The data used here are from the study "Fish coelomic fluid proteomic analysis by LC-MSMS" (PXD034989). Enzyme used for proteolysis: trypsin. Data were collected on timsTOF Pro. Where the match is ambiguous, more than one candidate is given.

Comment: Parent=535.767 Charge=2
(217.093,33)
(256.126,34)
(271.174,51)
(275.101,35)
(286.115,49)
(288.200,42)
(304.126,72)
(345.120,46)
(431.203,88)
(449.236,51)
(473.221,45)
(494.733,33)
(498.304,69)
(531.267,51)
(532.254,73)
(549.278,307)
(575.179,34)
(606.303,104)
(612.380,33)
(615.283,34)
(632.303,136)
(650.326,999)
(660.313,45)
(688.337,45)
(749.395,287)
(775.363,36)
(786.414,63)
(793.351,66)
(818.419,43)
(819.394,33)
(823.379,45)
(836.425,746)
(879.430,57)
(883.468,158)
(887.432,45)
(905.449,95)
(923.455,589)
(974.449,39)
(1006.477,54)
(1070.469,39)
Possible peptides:
1. FSSVTTC[Carbamidomethyl]LR: 99%
PTMs: carbamidomethylation on C7 | Protein: Pentraxin family member (LOC116049527, A0A8D0CY19) | Observed mass: 1069.519 Da
Fragment assignments:
y(2) 288.20
y(4) 549.28
y(5) 650.33
y(6) 749.40
y(7) 836.43
y(8) 923.46
y(2)-NH3 271.17
y(3)-NH3 431.20
y(4)-H2O 531.27
y(4)-NH3 532.25
y(7)-H2O 818.42
y(7)-NH3 819.39
y(8)-H2O 905.45
b(2)-H2O 217.09
b(3)-H2O 304.13